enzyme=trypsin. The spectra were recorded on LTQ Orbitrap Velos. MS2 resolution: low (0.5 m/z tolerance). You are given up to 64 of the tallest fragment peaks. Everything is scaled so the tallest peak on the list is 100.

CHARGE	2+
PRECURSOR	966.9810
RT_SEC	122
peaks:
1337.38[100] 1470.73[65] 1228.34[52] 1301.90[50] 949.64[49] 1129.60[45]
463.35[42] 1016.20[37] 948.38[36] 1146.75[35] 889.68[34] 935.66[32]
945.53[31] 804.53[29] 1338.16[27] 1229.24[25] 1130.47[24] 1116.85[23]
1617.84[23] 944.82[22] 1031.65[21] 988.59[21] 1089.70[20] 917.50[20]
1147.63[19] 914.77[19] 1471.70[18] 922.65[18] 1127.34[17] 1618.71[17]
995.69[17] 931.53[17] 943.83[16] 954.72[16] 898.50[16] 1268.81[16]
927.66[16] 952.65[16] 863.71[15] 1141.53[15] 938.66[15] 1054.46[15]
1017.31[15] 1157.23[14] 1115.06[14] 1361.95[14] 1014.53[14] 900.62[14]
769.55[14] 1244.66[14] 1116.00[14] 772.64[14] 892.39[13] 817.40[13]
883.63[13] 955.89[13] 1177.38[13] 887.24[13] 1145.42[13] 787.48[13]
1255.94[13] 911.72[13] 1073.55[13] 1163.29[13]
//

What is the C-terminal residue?
Valine, i.e. V.

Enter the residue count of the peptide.
It contains 17 residues.

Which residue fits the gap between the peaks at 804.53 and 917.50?
It works out to 112.97, which fits leucine or isoleucine (L/I) (residue mass 113.08).

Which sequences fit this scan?
ADWEDSLQALDLIFPTV
Estimated probability: 99%

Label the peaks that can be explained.
y4 (463.35), y7 +DLI (804.53), y8 +L (917.50), y9 +A (988.59), b7 (817.40), b8 +Q (945.53), b10 +AL (1129.60), b11 +D (1244.66), b13 +LI (1470.73), b14 +F (1617.84), y7-17 (787.48), b10 isotope (1130.47), b13 isotope (1471.70), b14 isotope (1618.71)

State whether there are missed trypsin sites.
Count: 0.